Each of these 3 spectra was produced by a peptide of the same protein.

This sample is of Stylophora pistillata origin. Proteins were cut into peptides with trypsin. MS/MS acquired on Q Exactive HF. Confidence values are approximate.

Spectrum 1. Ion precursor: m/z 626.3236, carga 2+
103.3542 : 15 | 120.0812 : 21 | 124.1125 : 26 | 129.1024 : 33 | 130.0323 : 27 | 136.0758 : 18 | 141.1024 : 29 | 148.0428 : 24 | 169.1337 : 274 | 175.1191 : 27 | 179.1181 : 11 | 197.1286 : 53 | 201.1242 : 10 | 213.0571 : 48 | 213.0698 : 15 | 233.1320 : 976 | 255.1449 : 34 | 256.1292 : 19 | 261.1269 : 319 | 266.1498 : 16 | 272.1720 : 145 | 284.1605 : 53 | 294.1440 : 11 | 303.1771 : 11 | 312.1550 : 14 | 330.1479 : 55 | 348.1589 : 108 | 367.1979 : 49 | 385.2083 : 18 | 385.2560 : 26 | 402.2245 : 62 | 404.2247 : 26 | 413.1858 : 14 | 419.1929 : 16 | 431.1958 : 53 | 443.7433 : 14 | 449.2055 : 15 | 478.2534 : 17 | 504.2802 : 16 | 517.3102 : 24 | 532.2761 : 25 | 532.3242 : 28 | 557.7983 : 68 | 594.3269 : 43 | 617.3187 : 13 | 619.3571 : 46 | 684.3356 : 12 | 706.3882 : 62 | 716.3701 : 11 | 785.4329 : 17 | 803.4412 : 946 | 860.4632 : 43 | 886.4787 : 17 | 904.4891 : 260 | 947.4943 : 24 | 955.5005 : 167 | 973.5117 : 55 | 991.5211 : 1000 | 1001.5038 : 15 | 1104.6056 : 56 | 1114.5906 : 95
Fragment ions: y1 +R at 175.1191; y2 +P at 272.1720; y3 +I at 385.2560; y4 +F at 532.3242; y5 +S at 619.3571; y6 +S at 706.3882; y7 +P at 803.4412; y7++ at 402.2245; y8 +T at 904.4891; y9 +S at 991.5211; y10 +I at 1104.6056; b2 +M[Oxidation]I at 261.1269; b3 +S at 348.1589; b4 +T at 449.2055; y2-NH3 at 255.1449; y7-H2O at 785.4329; y8-H2O at 886.4787; y8-H2O++ at 443.7433; y9-H2O at 973.5117; b2-CH4SO at 197.1286; b3-CH4SO at 284.1605; b3-H2O at 330.1479; b4-CH4SO at 385.2083; b4-H2O at 431.1958; a2 at 233.1320; precursor-CH4SO++ at 594.3269; precursor-H2O++ at 617.3187; int(IS) at 201.1242; int(PSSF) at 419.1929; int(PSSFI) at 532.2761; Imm-F at 120.0812
Call: M[Oxidation]ISTPSSFIPR
Conf.: very strong, 99%
Alternative assignments: -

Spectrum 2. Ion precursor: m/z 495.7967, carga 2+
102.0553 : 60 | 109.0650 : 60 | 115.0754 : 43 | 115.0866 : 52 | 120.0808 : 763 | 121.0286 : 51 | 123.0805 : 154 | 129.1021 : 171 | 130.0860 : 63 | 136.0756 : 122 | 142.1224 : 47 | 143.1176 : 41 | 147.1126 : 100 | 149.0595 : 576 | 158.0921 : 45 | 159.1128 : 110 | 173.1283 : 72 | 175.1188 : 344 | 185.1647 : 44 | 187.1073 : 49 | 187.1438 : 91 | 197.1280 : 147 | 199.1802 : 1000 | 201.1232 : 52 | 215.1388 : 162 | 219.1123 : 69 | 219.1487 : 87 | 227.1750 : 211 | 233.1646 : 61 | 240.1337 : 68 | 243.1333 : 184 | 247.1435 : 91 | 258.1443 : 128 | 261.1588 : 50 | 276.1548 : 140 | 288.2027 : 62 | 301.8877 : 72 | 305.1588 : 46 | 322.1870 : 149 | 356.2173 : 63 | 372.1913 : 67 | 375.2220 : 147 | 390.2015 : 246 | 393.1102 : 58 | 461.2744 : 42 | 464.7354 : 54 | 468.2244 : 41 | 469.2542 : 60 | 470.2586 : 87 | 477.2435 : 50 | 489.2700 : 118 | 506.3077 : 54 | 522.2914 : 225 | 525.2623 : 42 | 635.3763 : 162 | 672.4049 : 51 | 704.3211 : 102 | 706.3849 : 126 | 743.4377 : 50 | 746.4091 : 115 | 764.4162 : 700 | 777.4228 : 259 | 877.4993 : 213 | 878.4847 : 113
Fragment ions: y1 +K at 147.1126; y2 +E at 276.1548; y3 +V at 375.2220; y4 +F at 522.2914; y5 +I at 635.3763; y6 +E at 764.4162; y7 +I at 877.4993; b2 +II at 227.1750; b3 +E at 356.2173; y1-H2O at 129.1021; y1-NH3 at 130.0860; y2-H2O at 258.1443; y6-H2O at 746.4091; a2 at 199.1802; int(IE-CO) at 215.1388; int(FV-CO) at 219.1487; int(IF-CO) at 233.1646; int(IE) at 243.1333; int(FV) at 247.1435; int(IF) at 261.1588; int(EIF-H2O) at 372.1913; int(EIF) at 390.2015; int(EIFV) at 489.2700; Imm-E at 102.0553; Imm-F at 120.0808
Call: IIEIFVEK
Conf.: very strong, 99%
Alternative assignments: -

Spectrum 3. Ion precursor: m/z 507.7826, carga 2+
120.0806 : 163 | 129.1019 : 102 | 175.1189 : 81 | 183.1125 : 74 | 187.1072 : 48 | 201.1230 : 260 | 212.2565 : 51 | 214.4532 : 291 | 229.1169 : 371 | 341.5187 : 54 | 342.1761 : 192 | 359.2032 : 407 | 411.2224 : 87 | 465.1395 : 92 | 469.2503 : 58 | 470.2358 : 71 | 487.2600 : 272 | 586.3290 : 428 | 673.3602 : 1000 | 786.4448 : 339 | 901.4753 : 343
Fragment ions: y1 +R at 175.1189; y3 +PS at 359.2032; y4 +Q at 487.2600; y5 +V at 586.3290; y6 +S at 673.3602; y7 +I at 786.4448; y8 +D at 901.4753; b2 +LD at 229.1169; y3-NH3 at 342.1761; y4-H2O at 469.2503; y4-NH3 at 470.2358; b4-H2O at 411.2224; a2 at 201.1230; int(SV) at 187.1072
Call: LDISVQPSR
Conf.: very strong, 99%
Alternative assignments: -

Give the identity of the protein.
Vitellogenin (AWC38_SpisGene2954, A0A2B4SSW5).